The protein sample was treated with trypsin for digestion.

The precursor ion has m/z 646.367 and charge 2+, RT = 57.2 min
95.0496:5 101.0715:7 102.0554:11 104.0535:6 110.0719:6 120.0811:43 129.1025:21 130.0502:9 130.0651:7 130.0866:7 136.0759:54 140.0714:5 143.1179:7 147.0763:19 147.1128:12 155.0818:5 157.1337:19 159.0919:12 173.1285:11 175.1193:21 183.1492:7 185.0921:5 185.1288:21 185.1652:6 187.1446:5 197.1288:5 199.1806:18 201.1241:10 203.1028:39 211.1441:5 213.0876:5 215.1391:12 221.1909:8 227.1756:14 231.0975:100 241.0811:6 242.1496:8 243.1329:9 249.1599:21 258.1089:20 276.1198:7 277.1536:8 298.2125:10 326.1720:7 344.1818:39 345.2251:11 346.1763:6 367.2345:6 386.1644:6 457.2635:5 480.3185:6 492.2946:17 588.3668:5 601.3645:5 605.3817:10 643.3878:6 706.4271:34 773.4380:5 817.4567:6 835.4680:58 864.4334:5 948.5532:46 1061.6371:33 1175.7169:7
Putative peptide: TELLETIFGIR
Estimated confidence: near certain
Modifications: none | Molecular formula: C59H98N14O18 | Matched intensity: 57% | Backbone bonds with an ion: 8 of 10 | Observed mass: 1290.719 Da | Order not fixed by the main ion series: T1-E2, G9-I10
What each peak is:
102.0554,imm. E
120.0811,imm. F
175.1193,y1+
187.1446,internal TI-CO
197.1288,internal TI-H2O
199.1806,internal LL-CO
203.1028,a2+
213.0876,b2-H2O+
215.1391,internal TI
227.1756,internal LL
231.0975,b2+
243.1329,internal EL
326.1720,b3-H2O+
344.1818,b3+
345.2251,y3+
457.2635,b4+
492.2946,y4+
605.3817,y5+
706.4271,y6+
817.4567,y7-H2O+
835.4680,y7+
948.5532,y8+
1061.6371,y9+